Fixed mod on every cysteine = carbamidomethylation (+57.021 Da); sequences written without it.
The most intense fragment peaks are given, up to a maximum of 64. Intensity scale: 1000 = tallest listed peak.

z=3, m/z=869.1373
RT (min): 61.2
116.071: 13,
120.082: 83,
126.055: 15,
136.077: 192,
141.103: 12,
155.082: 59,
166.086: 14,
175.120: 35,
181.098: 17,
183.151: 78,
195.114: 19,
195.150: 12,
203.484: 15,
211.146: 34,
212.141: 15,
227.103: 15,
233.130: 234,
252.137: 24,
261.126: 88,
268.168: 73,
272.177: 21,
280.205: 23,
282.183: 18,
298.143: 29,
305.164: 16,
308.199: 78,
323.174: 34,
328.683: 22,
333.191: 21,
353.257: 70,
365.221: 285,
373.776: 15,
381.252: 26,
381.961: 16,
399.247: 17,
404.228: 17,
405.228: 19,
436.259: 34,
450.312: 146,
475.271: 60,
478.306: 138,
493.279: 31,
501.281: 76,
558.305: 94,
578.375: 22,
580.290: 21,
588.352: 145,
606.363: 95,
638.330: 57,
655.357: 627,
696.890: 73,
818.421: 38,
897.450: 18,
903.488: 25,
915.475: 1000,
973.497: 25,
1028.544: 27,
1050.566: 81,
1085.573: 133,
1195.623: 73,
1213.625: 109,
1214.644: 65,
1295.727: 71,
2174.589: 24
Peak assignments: 175.120 [y1+ +R], 333.191 [y3+ +GT], 404.228 [y4+ +A], 501.281 [y5+ +P], 558.305 [y6+ +G], 655.357 [y7+ +P], 818.421 [y8+ +Y], 915.475 [y9+ +P], 1028.544 [y10+ +L], 1085.573 [y11+ +G], 1295.727 [y13+ +PL], 696.890 [y14++ +P], 268.168 [b3+ +LGP], 493.279 [b6+ +GPA], 606.363 [b7+ +L], 903.488 [b10+ +PEA], 1050.566 [b11+ +F], 1213.625 [b12+ +Y], 638.330 [y7-NH3+], 897.450 [y9-H2O+], 475.271 [b6-H2O+], 588.352 [b7-H2O+], 1195.623 [b12-H2O+], 155.082 [internal-GP], 183.151 [internal-LP-CO], 195.114 [internal-PP], 211.146 [internal-LP], 227.103 [internal-PE], 233.130 [internal-YP-CO], 252.137 [internal-PGP], 261.126 [internal-YP], 282.183 [internal-PAL], 298.143 [internal-PEA], 308.199 [internal-PPL], 323.174 [internal-PGPA], 365.221 [internal-PPLG], 381.252 [internal-PLGL], 436.259 [internal-PGPAL], 478.306 [internal-PPLGL], 120.082 [imm(F)], 136.077 [imm(Y)]
Suggested sequence: LGPGPALPEAFYPPLGLPYPGPAGTR
ID confidence: 0.99
Modified residues: none | Chemical formula: C125H185N29O32 | Bonds covered: 17 of 25 | Protein match: Neuronal PAS domain-containing protein 1 (NPAS1, Q99742) | Species: Homo sapiens | Measured neutral mass: 2604.390 Da | Stretches of unproven order: L1-P3, G4-A6, P8-A10, P14-L15, G24-T25

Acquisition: Sample from Homo sapiens. For digestion, trypsin was used. Fragmentation technique: HCD.